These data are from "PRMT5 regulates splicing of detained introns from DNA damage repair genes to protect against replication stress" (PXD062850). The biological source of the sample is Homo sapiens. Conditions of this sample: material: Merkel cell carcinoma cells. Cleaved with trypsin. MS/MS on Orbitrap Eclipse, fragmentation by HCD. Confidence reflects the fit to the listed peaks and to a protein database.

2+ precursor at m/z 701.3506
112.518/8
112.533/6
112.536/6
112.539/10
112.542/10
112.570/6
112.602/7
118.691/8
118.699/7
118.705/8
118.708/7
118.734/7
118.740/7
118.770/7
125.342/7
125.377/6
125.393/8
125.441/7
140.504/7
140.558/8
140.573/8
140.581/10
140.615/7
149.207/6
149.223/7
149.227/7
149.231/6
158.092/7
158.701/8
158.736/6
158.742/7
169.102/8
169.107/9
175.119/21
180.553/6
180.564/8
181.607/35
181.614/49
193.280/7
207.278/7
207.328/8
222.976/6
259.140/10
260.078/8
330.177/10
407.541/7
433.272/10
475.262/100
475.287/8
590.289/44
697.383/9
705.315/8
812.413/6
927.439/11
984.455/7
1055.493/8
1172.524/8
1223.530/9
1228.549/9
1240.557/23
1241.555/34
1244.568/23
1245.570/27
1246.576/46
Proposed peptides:
  (+304.21)-QTYDDGAATR	firm, 99%
Modifications: a TMTpro tag on the N-terminus | Chemical formula: C52[13C]7H93N15[15N]2O22 | Protein's organism: Homo sapiens | Neutral mass: 1400.687 Da | Order not fixed by the main ion series: T2-Y3, A8-T9
Assignments: y1 175.119 | y5 475.262 | y6 590.289 | y7 705.315 | b1 433.272 | b3 697.383 | b4 812.413 | b5 927.439 | b6 984.455 | b7 1055.493 | y1-NH3 158.092 | y2-NH3 259.140 | y3-NH3 330.177